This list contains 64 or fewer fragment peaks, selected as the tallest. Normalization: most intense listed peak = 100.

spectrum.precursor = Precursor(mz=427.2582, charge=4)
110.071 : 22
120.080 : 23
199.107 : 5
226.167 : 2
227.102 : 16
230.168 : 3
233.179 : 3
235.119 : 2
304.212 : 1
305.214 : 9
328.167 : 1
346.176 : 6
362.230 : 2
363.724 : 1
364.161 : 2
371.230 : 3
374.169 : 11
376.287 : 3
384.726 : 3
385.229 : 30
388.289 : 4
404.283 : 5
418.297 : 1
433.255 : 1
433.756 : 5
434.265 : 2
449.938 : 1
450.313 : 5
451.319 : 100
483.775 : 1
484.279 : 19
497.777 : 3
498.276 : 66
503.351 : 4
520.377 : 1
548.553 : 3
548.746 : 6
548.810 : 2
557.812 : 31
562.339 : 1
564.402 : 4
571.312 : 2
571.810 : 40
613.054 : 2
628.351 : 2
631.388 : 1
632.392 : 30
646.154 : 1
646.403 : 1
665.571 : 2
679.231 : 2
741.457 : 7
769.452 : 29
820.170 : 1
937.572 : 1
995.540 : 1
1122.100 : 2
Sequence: [+304.2071]-VVEHPEFLK[+304.2071] (prob. 0.99)
Theoretical neutral mass: 1705.0060 Da | Precursor error: -1.3 ppm | Explained intensity: 78% | Bond coverage: 8 of 8 | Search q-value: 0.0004 | Residues the ladder does not order: none
Annotation:
  451.319 y1
  564.402 y2
  937.572 y5
  404.283 b1
  503.351 b2
  632.392 b3
  769.452 b4
  385.229 b4(2+)
  433.756 b5(2+)
  995.540 b6
  498.276 b6(2+)
  571.810 b7(2+)
  628.351 b8(2+)
  376.287 a1
  741.457 a4
  199.107 internal PE-CO
  227.102 internal PE
  235.119 internal HP
  364.161 internal EHP
  374.169 internal PEF
  110.071 imm(H)
  120.080 imm(F)
  305.214 intact tag

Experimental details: The sample derives from Homo sapiens. Experimental condition: run type: fraction series; material: spinal cord tissue; extract: high-pH reversed-phase peptide fraction; fraction: 86. Peptides were generated by digestion with trypsin. Mass spectrometer Orbitrap Astral, fragmentation HCD.